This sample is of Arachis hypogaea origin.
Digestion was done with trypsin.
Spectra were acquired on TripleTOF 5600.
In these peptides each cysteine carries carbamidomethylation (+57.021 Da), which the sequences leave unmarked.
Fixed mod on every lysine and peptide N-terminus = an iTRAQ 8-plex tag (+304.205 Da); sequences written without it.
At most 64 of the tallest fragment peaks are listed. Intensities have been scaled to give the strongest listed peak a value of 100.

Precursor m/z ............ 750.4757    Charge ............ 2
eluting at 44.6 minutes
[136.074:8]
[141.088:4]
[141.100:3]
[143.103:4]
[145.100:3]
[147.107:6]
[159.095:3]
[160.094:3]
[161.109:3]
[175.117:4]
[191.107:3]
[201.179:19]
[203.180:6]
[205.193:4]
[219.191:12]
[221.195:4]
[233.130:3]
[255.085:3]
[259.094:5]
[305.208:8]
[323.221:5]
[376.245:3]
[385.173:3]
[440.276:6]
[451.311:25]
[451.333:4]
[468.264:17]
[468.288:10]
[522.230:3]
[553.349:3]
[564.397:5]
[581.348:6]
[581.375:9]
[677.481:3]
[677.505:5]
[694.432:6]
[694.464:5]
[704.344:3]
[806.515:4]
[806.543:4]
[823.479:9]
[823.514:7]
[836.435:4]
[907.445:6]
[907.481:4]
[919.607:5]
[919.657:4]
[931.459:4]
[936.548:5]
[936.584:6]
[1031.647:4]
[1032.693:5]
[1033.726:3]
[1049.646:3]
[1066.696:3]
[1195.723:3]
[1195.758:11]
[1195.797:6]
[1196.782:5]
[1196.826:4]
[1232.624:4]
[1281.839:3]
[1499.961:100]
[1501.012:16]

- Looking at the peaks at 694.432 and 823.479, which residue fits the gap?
  A gap of 129.047 fits glutamate (E), residue mass 129.043.

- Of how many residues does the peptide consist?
  It has 7 residues.

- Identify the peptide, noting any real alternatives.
  YLLELLK, very strong, 99%

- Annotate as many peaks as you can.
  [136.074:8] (immonium Y)
[141.088:4] (?)
[141.100:3] (?)
[143.103:4] (?)
[145.100:3] (?)
[147.107:6] (?)
[159.095:3] (?)
[160.094:3] (?)
[161.109:3] (?)
[175.117:4] (?)
[191.107:3] (?)
[201.179:19] (?)
[203.180:6] (?)
[205.193:4] (?)
[219.191:12] (?)
[221.195:4] (?)
[233.130:3] (?)
[255.085:3] (?)
[259.094:5] (?)
[305.208:8] (intact tag)
[323.221:5] (?)
[376.245:3] (?)
[385.173:3] (?)
[440.276:6] (a1)
[451.311:25] (y1)
[451.333:4] (?)
[468.264:17] (b1)
[468.288:10] (?)
[522.230:3] (?)
[553.349:3] (?)
[564.397:5] (y2)
[581.348:6] (b2)
[581.375:9] (?)
[677.481:3] (y3)
[677.505:5] (?)
[694.432:6] (b3)
[694.464:5] (?)
[704.344:3] (?)
[806.515:4] (y4)
[806.543:4] (?)
[823.479:9] (b4)
[823.514:7] (?)
[836.435:4] (?)
[907.445:6] (?)
[907.481:4] (?)
[919.607:5] (y5)
[919.657:4] (?)
[931.459:4] (?)
[936.548:5] (?)
[936.584:6] (b5)
[1031.647:4] (b6-H2O)
[1032.693:5] (y6)
[1033.726:3] (?)
[1049.646:3] (b6)
[1066.696:3] (?)
[1195.723:3] (?)
[1195.758:11] (?)
[1195.797:6] (?)
[1196.782:5] (?)
[1196.826:4] (?)
[1232.624:4] (?)
[1281.839:3] (?)
[1499.961:100] (precursor)
[1501.012:16] (?)

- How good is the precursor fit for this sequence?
  m/z (calc) = 750.4865; error = -14.4 ppm.

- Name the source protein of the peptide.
  dihydroxy-acid dehydratase (Ahy_A04g021271, A0A445DJW8), residues 286 to 292; the same sequence is also encoded elsewhere (other genes: 1).

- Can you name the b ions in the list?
  b1, b2, b3, b4, b5 and b6.